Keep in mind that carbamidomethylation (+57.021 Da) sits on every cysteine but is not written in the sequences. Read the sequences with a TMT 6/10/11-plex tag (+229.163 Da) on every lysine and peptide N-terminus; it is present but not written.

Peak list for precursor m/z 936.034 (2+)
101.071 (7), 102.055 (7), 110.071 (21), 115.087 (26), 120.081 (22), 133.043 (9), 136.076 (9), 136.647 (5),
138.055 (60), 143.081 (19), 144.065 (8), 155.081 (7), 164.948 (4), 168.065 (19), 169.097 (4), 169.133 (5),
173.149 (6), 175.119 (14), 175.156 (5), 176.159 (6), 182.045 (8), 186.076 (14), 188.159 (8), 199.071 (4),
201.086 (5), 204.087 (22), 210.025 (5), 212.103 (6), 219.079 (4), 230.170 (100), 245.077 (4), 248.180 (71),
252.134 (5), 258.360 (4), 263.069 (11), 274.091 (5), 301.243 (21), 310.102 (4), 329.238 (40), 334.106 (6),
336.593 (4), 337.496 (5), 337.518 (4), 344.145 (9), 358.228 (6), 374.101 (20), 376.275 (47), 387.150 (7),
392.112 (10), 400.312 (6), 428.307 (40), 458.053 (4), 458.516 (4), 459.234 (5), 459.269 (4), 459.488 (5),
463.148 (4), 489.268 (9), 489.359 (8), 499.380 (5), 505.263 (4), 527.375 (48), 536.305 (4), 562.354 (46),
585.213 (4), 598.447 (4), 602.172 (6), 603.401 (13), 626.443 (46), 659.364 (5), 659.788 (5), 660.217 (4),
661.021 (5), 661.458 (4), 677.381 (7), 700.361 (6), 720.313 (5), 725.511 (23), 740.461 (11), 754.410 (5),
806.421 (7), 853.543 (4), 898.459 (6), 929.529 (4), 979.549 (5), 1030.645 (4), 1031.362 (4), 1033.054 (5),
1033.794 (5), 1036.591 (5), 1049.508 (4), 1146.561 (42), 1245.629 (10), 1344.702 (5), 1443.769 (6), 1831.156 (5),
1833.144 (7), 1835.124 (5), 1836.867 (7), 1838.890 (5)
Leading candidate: VVVVVPNEEDWK - 0.99
Mods: only the fixed ones
Elemental formula: C81[13C]8H141N17[15N]2O24
Theoretical neutral mass: 1870.0606 Da
Cleavages seen: 10 of 11
Protein: Heterogeneous nuclear ribonucleoprotein U-like protein 2 (Hnrnpul2, Q00PI9)
Residues: 557-568
Taxon: Mus musculus
Observed mass: 1870.053 Da
Peak assignments:
230.170	cleaved tag
527.375	b3
376.275	y1
626.443	b4
562.354	y2
1146.561	y7
329.238	b1
428.307	b2
725.511	b5
301.243	a1
1245.629	y8
102.055	imm E
806.421	y4
677.381	y3
400.312	a2
1443.769	y10
1344.702	y9
499.380	a3
659.364	y3-H2O
585.213	PNEED internal
598.447	a4
1049.508	y6

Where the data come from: The material is from Mus musculus. The sample: material: primary lung fibroblasts; tmt channels: control, hypoosmotic, hyperosmotic, low temperature, high temperature (duplicates) mixed in one run. Digested with trypsin. Note that the data were acquired on Q Exactive with HCD fragmentation.